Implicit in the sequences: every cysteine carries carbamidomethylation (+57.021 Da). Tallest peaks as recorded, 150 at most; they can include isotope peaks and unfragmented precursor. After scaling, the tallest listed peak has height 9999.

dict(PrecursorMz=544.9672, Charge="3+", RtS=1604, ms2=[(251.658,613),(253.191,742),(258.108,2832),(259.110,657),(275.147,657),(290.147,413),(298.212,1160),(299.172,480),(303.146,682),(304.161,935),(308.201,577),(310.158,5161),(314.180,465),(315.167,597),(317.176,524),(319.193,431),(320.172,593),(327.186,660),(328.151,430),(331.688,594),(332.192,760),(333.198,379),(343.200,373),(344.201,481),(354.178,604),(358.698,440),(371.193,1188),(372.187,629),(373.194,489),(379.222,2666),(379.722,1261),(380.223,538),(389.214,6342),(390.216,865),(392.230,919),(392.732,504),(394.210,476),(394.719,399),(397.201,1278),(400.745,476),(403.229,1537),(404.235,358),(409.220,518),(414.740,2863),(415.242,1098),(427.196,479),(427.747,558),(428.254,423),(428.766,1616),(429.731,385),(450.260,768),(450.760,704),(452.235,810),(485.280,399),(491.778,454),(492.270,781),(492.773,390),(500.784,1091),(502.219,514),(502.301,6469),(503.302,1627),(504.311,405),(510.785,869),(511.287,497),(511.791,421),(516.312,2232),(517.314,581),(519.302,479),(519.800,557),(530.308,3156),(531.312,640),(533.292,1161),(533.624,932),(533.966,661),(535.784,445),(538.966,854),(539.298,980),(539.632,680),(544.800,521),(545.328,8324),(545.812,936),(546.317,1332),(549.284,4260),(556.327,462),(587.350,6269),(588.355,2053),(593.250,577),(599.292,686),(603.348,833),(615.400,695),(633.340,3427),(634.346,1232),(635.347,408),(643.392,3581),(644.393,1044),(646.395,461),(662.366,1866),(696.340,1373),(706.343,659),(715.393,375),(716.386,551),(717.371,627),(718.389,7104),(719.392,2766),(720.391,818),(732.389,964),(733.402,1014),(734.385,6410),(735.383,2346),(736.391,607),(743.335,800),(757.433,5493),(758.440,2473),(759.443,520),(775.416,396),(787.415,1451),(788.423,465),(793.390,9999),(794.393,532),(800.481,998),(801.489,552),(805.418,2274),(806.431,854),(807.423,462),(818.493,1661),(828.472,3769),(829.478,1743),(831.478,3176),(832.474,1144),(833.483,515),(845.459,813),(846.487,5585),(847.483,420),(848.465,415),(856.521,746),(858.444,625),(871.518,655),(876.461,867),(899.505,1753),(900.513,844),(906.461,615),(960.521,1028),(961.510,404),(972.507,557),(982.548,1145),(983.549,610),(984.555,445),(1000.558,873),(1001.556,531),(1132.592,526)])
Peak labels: y3+ +QGK (332.192), y4+ +G (389.214), y5+ +L (502.301), y6+ +M (633.340), y6++ (317.176), y7+ +T (734.385), y8+ +A (805.418), y9+ +A (876.461), b2+ +YR (320.172), b4+ +PI (530.308), b5+ +L (643.392), b6+ +N (757.433), b6++ (379.222), b7+ +A (828.472), b7++ (414.740), b8+ +A (899.505), b8++ (450.260), b9+ +T (1000.558), b9++ (500.784), b13++ (715.393), y3-H2O+ (314.180), y3-NH3+ (315.167), y4-NH3+ (372.187), y7-H2O+ (716.386), y8-H2O+ (787.415), y8-H2O++ (394.210), y9-H2O+ (858.444), y9-H2O++ (429.731), b2-NH3+ (303.146), b9-H2O+ (982.548), b9-H2O++ (491.778), b9-NH3++ (492.270), a5+ (615.400), a7+ (800.481), a8+ (871.518), prec-H2O+++ (538.966), prec-NH3+++ (539.298), internal LNA (299.172), y3+ M+1 (333.198), b6++ M+1 (379.722), b6++ M+2 (380.223), y4+ M+1 (390.216), b7++ M+1 (415.242), b8++ M+1 (450.760), b9-NH3++ M+1 (492.773), y5+ M+1 (503.302), b4+ M+1 (531.312), prec-NH3+++ M+1 (539.632), y6+ M+1 (634.346), y6+ M+2 (635.347), b5+ M+1 (644.393), y7+ M+1 (735.383), y7+ M+2 (736.391), b6+ M+1 (758.440), b6+ M+2 (759.443), y8-H2O+ M+1 (788.423), a7+ M+1 (801.489), b7+ M+1 (829.478), b8+ M+1 (900.513), b9-H2O+ M+1 (983.549), b9-H2O+ M+2 (984.555), b9+ M+1 (1001.556)
Sequence: YRPILNAATMLGQGK
Reliability: 99%
Runners-up: none
Formula: C72H121N21O20S
Theoretical neutral mass: 1631.8817 Da
Precursor mass error: -1.2 ppm
Explained intensity: 44%
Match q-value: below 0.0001
Protein: L-glutamate gamma-semialdehyde dehydrogenase (pruA, A0A7Y4MRI5)
Residues: 118-132
Taxon: Myxococcus xanthus
Stretches of unproven order: Y1-R2, P3-I4, G14-K15
Likely co-fragmented peptide: GAELMALVER (2+), giving b3+ (258.108), y2+ (304.161), b4+ (371.193), y3+ (403.229), y4+ (516.312), y5+ (587.350), y6+ (718.389), y7+ (831.478), y8+ (960.521)

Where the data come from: This one is from Myxococcus xanthus. Digestion: trypsin. Fragmentation was carried out by HCD, with Orbitrap Exploris 480 as the instrument.